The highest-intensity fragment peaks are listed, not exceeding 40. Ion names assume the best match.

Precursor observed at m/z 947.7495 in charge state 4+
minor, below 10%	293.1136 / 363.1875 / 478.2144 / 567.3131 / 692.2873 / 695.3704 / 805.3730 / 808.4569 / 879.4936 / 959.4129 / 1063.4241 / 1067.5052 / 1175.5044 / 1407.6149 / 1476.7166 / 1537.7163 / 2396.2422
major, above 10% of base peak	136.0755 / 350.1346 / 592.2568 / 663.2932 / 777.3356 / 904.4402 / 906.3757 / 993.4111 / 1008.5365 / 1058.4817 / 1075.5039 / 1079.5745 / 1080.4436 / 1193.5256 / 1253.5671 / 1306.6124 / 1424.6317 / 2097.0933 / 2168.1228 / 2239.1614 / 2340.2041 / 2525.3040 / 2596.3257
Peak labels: 567.31 (y5), 695.37 (y6 +Q), 808.46 (y7 +I), 879.49 (y8 +A), 1008.54 (y9 +E), 1079.57 (y10 +A), 2097.09 (b19), 2168.12 (b20 +A), 2239.16 (b21 +A), 2340.20 (b22 +T), 2525.30 (b24 +GQ), 2596.33 (b25 +A), 136.08 (Y immonium)
Shortlist: {"AAGITNVHIITYTNPRPYNAATGQALAEAIQGYLSK": "90%"}
PTMs: none
Chemical formula: C169H267N47O52
Share of listed intensity explained: 31%
Precursor neutral mass: 3786.969 Da

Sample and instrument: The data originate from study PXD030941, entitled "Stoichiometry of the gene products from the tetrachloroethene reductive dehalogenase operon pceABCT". The peptides result from digestion with trypsin. Which instrument? Orbitrap Exploris 480.